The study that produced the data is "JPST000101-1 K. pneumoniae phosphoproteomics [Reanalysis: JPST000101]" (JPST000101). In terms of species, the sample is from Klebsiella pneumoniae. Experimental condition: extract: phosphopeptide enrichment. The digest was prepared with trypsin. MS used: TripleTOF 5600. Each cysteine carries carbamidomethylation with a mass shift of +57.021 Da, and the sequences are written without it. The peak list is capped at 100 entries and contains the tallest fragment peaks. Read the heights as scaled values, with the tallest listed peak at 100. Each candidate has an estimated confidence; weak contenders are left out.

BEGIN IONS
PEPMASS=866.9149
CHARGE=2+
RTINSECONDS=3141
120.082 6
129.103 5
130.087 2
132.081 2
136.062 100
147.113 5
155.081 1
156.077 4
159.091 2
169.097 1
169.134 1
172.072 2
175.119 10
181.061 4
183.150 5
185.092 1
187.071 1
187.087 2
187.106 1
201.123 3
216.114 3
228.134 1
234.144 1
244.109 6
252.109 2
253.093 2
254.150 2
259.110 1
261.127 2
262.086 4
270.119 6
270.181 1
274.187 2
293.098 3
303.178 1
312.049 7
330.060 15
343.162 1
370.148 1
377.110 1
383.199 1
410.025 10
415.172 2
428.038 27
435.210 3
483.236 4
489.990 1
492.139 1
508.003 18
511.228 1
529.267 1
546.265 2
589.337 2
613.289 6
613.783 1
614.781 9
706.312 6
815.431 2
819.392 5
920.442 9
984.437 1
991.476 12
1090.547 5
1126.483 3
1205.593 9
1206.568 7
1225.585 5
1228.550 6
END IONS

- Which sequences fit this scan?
  GWGNIDVATLSQNSDR (firm)

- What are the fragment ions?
  991.48 → y9
175.12 → y1
920.44 → y8
1205.59 → y11
244.11 → b2
706.31 → y6
819.39 → y7
1225.59 → b12-NH3
1090.55 → y10
216.11 → a2
159.09 → imm(W)
415.17 → b4
511.23 → b5-NH3

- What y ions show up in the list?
  y1, y6, y7, y8, y9, y10 and y11.

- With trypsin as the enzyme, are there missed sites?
  Missed cleavages: none.

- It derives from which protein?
  Pullulanase (B5L96_07690, A0A422ZEQ4), residues 77 to 92 (other genes whose proteins hold it: 3).

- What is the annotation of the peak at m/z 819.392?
  The ion observed at m/z 819.392 is y7. It represents the last 7 residues (LSQNSDR), charge 1+.